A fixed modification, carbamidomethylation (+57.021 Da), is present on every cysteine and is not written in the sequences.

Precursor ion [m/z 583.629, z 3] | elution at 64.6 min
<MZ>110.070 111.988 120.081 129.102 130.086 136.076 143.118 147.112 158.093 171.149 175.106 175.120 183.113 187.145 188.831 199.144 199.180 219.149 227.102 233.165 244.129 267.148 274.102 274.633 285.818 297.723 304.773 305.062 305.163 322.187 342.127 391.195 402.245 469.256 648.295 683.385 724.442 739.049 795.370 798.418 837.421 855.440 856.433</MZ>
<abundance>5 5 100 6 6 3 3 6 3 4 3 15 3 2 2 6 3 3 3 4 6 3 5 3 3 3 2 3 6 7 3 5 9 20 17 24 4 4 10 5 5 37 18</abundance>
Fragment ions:
120.081 F immonium
158.093 y1-NH3
175.120 y1
227.102 b2-NH3
244.129 b2
274.102 GDT internal
305.163 y2-NH3
322.187 y2
391.195 y6-NH3²⁺
469.256 y3
648.295 b6
683.385 y5
795.370 b7
798.418 y6
837.421 y7-H2O
855.440 y7
Best hit: KDEGFAFVGDTLFFR - 99%
Mods: none | Elemental formula: C83H117N19O23 | Monoisotopic mass: 1747.8570 Da | Bond coverage: 9 of 14 | Observed mass: 1747.865 Da

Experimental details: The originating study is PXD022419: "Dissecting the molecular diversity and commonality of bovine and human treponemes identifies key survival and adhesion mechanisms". Sample details: organism: Treponema pedis; material: cell pellet. The proteins underwent trypsin digestion. Which instrument? Q Exactive.